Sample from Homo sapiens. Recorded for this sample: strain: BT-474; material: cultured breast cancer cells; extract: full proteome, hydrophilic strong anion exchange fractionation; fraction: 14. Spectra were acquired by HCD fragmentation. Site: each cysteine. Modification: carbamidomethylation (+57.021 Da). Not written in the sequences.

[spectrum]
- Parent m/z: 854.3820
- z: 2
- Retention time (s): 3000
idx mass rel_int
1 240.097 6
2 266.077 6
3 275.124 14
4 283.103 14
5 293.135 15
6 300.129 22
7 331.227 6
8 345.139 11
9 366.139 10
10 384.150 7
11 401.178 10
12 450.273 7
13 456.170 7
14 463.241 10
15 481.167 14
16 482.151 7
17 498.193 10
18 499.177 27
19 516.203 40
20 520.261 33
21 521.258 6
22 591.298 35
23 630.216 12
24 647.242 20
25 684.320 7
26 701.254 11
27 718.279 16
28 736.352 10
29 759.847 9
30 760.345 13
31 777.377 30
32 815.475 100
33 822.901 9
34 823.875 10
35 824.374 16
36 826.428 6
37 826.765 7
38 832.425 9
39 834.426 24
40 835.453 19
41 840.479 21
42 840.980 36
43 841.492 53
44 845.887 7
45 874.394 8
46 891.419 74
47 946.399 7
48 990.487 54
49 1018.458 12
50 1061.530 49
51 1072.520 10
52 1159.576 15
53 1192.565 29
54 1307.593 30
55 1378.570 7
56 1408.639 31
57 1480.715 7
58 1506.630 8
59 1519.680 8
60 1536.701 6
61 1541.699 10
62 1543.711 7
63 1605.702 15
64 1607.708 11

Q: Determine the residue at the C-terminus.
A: H, that is, histidine.

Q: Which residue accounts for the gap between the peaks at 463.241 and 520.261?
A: The residue matching the gap of 57.020 is glycine (G), residue mass 57.021.

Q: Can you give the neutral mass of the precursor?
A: Computed: 1706.749 Da. Method: (m/z − 1.00728) × 2.

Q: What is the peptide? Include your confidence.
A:
* [+43.0058]-QQTDMAVNWAGGLHH 0.99

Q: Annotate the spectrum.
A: 275.124 is y2-H2O, 283.103 is b2-NH3, 293.135 is y2, 300.129 is b2, 345.139 is int. QTD, 384.150 is b3-NH3, 401.178 is b3, 463.241 is y4, 498.193 is b4-H2O, 499.177 is b4-NH3, 516.203 is b4, 520.261 is y5, 591.298 is y6, 630.216 is b5-NH3, 647.242 is b5, 701.254 is b6-NH3, 718.279 is b6, 759.847 is y14-H2O²⁺, 760.345 is y14-NH3²⁺, 777.377 is y7, 874.394 is y8-NH3, 891.419 is y8, 990.487 is y9, 1061.530 is y10, 1192.565 is y11, 1307.593 is y12, 1408.639 is y13, 1519.680 is y14-NH3, 1536.701 is y14

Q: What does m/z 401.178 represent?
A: At m/z 401.178 the ion is b3, which denotes the first 3 residues (QQT), charge 1+.